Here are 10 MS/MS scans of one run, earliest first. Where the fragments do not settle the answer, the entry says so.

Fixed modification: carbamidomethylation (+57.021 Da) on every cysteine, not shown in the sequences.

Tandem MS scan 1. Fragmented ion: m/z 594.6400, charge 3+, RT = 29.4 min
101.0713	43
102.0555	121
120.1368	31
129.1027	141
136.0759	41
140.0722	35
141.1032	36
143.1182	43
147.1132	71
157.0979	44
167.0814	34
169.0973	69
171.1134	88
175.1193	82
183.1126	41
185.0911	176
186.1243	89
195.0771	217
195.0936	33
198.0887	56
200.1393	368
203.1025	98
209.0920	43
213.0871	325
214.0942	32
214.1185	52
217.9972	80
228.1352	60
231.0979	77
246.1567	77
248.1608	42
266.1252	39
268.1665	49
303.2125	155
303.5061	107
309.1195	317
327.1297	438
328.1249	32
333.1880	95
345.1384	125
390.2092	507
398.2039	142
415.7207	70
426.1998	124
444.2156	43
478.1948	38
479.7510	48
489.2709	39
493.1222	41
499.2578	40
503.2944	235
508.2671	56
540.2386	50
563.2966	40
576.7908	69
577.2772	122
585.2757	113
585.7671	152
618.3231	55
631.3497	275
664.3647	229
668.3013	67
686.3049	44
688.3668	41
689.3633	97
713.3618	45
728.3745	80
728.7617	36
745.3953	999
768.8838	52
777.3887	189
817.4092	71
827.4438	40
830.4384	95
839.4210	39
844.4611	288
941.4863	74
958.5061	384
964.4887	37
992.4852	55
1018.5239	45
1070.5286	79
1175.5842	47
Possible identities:
  NIGAHLQTEQAEADKR selected as M+1	fairly confident
Assignments: {"y1": 175.12, "y2": 303.21, "y5": 618.32, "y6": 689.36, "y7": 817.41, "y10": 1175.58, "y12²⁺": 713.36, "y14²⁺": 777.39, "b2": 228.14, "b9": 964.49, "y14-NH3²⁺": 768.88, "a2": 200.14, "imm(Q)": 101.07, "imm(E)": 102.06}

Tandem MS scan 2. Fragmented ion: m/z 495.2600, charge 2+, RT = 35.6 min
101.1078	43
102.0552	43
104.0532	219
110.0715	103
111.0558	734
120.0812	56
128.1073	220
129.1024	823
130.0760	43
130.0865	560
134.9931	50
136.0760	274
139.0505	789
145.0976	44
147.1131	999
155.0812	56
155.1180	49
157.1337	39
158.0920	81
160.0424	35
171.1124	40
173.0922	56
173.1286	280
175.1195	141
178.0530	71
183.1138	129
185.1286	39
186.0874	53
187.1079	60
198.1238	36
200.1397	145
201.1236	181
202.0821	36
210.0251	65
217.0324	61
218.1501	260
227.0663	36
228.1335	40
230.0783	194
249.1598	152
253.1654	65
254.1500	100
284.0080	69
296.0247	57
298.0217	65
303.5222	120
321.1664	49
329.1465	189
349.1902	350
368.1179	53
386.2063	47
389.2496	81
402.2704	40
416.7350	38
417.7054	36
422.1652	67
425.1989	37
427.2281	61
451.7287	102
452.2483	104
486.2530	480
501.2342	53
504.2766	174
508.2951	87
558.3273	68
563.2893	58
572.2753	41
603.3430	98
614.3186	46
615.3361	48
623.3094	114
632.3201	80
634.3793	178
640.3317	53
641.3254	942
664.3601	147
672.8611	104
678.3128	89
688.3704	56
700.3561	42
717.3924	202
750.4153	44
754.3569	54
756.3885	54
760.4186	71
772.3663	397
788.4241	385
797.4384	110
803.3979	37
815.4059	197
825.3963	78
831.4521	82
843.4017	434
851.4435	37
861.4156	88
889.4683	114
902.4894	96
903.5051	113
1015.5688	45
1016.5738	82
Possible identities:
  (ac)-IRDVDMAK	fairly confident
Assignments: {"y1": 147.11, "y2": 218.15, "y3": 349.19, "y5": 563.29, "y6": 678.31, "b3": 427.23, "b5": 641.33, "b5²⁺": 321.17, "b6": 772.37, "b7": 843.40, "y1-H2O": 129.10, "y1-NH3": 130.09, "y2-H2O": 200.14, "y2-NH3": 201.12, "b5-H2O": 623.31, "b6-H2O": 754.36, "b7-H2O": 825.40, "a1": 128.11, "a7": 815.41, "p-H2O²⁺": 486.25, "imm(K)": 101.11, "imm(M)": 104.05}

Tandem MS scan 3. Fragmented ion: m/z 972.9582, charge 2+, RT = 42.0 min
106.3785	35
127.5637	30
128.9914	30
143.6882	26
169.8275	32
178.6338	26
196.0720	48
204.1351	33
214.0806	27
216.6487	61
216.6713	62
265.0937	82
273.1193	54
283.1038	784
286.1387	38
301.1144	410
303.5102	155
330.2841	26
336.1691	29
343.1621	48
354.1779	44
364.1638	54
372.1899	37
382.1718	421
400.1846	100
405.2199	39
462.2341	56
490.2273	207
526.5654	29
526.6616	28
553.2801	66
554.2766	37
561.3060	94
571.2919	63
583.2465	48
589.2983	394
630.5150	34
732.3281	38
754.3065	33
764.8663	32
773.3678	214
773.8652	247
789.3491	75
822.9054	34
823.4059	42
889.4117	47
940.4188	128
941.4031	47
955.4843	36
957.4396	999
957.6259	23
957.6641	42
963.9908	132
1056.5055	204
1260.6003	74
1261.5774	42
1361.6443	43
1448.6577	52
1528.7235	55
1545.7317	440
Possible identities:
  (ac)-NGSVPSTGFVPAGNQDGNGK	fairly confident
Assignments: {"y2": 204.14, "y5": 490.23, "y7": 732.33, "y8": 789.35, "y10": 957.44, "y11": 1056.51, "y13": 1260.60, "y14": 1361.64, "y16": 1545.73, "y16²⁺": 773.37, "y17²⁺": 822.91, "b2": 214.08, "b3": 301.11, "b4": 400.18, "b9": 889.41, "y10-NH3": 940.42, "y16-NH3": 1528.72, "y16-NH3²⁺": 764.87, "b2-H2O": 196.07, "b3-H2O": 283.10, "b4-H2O": 382.17, "a3": 273.12, "a4": 372.19, "int PST": 286.14, "int PSTG": 343.16, "int PAGNQD": 583.25, "int PSTGFV": 589.30, "y16²⁺ M+1": 773.87, "y17²⁺ M+1": 823.41}

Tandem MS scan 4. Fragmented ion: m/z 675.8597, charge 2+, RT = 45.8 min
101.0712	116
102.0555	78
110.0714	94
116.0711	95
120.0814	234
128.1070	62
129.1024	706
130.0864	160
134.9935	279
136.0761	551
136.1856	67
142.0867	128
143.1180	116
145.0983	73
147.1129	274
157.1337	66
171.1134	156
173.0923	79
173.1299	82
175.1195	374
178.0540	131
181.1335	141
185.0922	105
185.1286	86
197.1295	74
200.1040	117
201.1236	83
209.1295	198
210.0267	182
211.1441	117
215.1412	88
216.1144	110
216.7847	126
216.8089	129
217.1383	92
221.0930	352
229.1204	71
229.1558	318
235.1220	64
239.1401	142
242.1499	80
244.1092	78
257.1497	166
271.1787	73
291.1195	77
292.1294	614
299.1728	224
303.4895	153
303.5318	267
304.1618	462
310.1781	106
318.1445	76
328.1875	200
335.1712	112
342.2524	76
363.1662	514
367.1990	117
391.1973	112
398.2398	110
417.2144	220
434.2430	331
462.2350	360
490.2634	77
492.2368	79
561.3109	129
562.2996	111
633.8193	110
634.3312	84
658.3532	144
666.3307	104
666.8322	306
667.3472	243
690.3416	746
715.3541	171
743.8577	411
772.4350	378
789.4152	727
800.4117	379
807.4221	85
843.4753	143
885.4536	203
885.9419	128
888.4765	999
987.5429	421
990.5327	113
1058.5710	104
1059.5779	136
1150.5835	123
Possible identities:
  YGAAVVVGTIDER selected as M+1	confident
Assignments: {"y1": 175.12, "y2": 304.16, "y6": 690.34, "y7": 789.42, "y8": 888.48, "y9": 987.54, "y10": 1058.57, "b2": 221.09, "b3": 292.13, "b4": 363.17, "b5": 462.24, "b6": 561.31, "a4": 335.17, "a5": 434.24, "p-NH3²⁺": 666.83, "int GAA": 200.10, "int AAV": 242.15, "int GAAV": 299.17, "imm(E)": 102.06, "imm(Y)": 136.08, "y10 M+1": 1059.58}

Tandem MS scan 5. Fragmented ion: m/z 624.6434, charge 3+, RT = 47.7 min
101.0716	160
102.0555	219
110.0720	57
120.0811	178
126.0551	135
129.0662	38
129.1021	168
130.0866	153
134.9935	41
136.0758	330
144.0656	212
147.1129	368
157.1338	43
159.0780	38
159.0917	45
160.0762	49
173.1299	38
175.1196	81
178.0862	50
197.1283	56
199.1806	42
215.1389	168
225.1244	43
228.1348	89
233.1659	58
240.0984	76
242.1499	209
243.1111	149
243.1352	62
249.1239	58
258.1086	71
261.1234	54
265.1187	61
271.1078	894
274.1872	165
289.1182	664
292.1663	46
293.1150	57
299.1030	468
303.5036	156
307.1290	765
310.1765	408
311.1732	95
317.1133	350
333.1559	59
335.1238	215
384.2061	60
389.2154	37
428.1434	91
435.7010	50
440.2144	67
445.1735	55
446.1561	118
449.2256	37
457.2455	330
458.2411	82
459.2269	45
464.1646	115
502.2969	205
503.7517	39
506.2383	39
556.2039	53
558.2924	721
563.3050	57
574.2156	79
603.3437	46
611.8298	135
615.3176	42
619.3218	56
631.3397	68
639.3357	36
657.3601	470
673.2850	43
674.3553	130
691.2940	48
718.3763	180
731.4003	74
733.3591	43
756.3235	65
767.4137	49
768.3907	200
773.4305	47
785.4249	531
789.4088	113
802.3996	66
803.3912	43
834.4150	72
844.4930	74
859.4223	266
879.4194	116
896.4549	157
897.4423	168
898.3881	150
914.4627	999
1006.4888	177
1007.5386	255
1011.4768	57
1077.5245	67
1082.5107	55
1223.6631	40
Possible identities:
  GEWSHGMILAASEGGQLK selected as M+1	fairly confident
Assignments: {"y1": 147.11, "y5": 502.30, "y6": 631.34, "y7": 718.38, "y8": 789.41, "b8": 898.39, "b9": 1011.48, "b9²⁺": 506.24, "b10": 1082.51, "y1-H2O": 129.10, "y1-NH3": 130.09, "y5-NH3²⁺": 243.14, "y16-NH3²⁺": 834.42, "a2": 159.08, "imm(Q)": 101.07, "imm(E)": 102.06, "imm(H)": 110.07, "imm(W)": 159.09}

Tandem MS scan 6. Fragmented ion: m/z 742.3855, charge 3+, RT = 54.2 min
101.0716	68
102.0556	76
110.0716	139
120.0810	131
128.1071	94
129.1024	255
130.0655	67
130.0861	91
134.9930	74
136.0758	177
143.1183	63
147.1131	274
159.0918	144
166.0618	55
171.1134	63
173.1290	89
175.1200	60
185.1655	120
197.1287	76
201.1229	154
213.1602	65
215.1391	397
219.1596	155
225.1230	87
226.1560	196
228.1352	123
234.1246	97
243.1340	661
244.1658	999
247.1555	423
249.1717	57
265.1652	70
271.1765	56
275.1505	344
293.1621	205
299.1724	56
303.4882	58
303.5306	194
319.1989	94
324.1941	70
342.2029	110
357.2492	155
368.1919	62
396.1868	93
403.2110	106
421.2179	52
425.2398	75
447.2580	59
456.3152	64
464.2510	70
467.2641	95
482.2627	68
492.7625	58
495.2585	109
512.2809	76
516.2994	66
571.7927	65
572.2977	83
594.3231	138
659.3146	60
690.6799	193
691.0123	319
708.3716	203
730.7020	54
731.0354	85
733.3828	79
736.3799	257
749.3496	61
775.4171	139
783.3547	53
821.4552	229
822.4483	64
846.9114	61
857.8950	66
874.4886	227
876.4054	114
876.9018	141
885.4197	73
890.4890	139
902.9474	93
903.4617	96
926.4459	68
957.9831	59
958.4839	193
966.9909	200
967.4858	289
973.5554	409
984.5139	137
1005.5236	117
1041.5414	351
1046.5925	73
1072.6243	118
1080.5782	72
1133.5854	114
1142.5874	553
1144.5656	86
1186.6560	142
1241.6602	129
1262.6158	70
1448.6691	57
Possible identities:
  (ac)-LHQLDKWEQDGTFEVLPK	leaning
Assignments: {"y1": 147.11, "y2": 244.17, "y3": 357.25, "y4": 456.32, "y8": 890.49, "y9": 1005.52, "y10": 1133.59, "y11": 1262.62, "y15²⁺": 902.95, "y16²⁺": 966.99, "y17³⁺": 690.68, "b2": 293.16, "b3": 421.22, "b7²⁺": 482.26, "b14²⁺": 885.42, "y1-H2O": 129.10, "y1-NH3": 130.09, "y2-H2O": 226.16, "y16-H2O²⁺": 957.98, "y16-NH3²⁺": 958.48, "b2-H2O": 275.15, "b3-H2O": 403.21, "b4-H2O": 516.30, "b10-H2O²⁺": 659.31, "b14-H2O²⁺": 876.41, "b14-NH3²⁺": 876.90, "b15-NH3²⁺": 926.45, "a1": 128.11, "a2": 265.17, "p-H2O³⁺": 736.38, "int EVL-H2O": 324.19, "int EVL": 342.20, "imm(Q)": 101.07, "imm(E)": 102.06, "imm(H)": 110.07, "imm(F)": 120.08, "imm(W)": 159.09, "y17³⁺ M+1": 691.01, "y16²⁺ M+1": 967.49}

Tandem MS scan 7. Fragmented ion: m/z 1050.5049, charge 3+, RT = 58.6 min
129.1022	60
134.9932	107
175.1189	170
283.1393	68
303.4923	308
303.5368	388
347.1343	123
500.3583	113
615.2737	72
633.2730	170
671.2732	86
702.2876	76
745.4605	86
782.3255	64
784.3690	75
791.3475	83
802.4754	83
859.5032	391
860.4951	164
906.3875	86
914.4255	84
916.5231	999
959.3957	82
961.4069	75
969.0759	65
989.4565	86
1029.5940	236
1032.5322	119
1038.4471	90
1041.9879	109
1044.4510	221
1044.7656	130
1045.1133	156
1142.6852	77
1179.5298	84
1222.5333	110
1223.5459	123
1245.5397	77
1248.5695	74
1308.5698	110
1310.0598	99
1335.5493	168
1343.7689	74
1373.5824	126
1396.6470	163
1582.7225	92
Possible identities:
  SSTEEVSADATQEPN(deam)CVEALIGGGGTSVLIR selected as M+1	leaning
  SSTEEVSADATQEPNCVEALIGGGGTSVLIR selected as M+2	doubtful
Assignments for the first candidate: {"y1": 175.12, "y4": 500.36, "y7": 745.46, "y8": 802.48, "y9": 859.50, "y10": 916.52, "y11": 1029.59, "y12": 1142.69, "b6": 633.27, "b8": 791.35, "b13": 1335.55, "b6-H2O": 615.27, "b7-H2O": 702.29, "b10-H2O": 959.40}

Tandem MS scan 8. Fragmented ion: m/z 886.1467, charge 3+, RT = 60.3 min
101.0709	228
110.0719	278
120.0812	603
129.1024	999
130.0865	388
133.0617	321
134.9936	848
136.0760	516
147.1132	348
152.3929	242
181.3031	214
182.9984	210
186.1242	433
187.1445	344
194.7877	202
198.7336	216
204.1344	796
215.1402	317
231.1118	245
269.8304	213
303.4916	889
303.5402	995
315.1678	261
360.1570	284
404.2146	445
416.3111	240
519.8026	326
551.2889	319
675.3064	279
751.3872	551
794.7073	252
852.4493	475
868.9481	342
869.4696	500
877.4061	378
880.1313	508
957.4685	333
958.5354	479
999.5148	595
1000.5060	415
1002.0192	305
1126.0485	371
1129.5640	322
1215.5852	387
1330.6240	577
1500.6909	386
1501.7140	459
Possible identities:
  LTGKPTITVGSVGLDSEFTSLFAEGK selected as M+2	fairly confident
Assignments: {"y1": 147.11, "y2": 204.13, "y4": 404.21, "y5": 551.29, "y7": 751.39, "y8": 852.45, "y9": 999.51, "y11": 1215.59, "y12": 1330.62, "b2": 215.14, "y1-H2O": 129.10, "y1-NH3": 130.09, "y2-H2O": 186.12, "y3-H2O": 315.17, "b11-NH3²⁺": 519.80, "a2": 187.14, "imm(F)": 120.08}

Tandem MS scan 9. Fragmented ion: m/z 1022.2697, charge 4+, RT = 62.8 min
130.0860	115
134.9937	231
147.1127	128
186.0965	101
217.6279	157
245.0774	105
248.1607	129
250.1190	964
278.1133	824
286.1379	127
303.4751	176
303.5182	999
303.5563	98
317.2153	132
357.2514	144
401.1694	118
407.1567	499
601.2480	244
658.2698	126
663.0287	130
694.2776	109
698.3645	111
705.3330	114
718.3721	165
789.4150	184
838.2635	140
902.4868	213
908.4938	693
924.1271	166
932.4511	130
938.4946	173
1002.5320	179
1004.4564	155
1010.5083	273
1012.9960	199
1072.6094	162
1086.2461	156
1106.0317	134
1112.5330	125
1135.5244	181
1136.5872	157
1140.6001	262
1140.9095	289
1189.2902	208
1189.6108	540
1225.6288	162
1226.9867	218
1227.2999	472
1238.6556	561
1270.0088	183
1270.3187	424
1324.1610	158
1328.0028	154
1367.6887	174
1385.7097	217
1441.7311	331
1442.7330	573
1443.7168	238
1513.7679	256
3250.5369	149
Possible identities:
  NYELM(ox)YIIRPDVDQESVQAVTEKFQGIIANGGELTK selected as M+1	tentative
  NYELM(ox)YIIRPDVDQ(deam)ESVQAVTEKFQGIIANGGELTK	doubtful
  NYELM(ox)YIIRPDVDQESVQ(deam)AVTEKFQGIIANGGELTK	doubtful
Assignments for the first candidate: {"y1": 147.11, "y2": 248.16, "y7": 718.37, "y8": 789.42, "y9": 902.49, "y11": 1072.61, "y18²⁺": 938.49, "y19²⁺": 1002.53, "y28³⁺": 1010.51, "y32³⁺": 1189.29, "y33³⁺": 1226.99, "y34³⁺": 1270.01, "b2": 278.11, "b3": 407.16, "y1-NH3": 130.09, "a2": 250.12}

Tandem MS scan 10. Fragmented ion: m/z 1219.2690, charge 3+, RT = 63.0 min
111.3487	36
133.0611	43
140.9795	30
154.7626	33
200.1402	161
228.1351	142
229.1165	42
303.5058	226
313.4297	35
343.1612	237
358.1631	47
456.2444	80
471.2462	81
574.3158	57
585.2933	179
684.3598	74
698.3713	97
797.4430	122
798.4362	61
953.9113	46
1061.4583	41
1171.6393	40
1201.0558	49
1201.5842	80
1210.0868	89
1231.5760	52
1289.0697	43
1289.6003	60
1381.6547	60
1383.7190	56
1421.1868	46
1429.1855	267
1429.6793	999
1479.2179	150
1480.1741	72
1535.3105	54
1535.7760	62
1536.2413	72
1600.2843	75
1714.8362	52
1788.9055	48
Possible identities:
  NIDIELVPAIDWTEQ(deam)QFEQPDKQQNVDQLAK selected as M+2	doubtful
  NIDIELVPAIDWTEQQ(deam)FEQPDKQQNVDQLAK selected as M+2	doubtful
  NIDIELVPAIDWTEQQFEQ(deam)PDKQQNVDQLAK selected as M+2	doubtful
Assignments for the first candidate: {"y5": 574.32, "y10": 1171.64, "y12": 1383.72, "y24²⁺": 1429.19, "b2": 228.14, "b3": 343.16, "b4": 456.24, "b5": 585.29, "b6": 698.37, "b7": 797.44, "a2": 200.14, "int DIE": 358.16, "int IDIE": 471.25, "y24²⁺ M+1": 1429.68}

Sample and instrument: The sample was taken from Cohnella sp. enzyme=trypsin. Instrument: Q Exactive HF (fragmentation by HCD).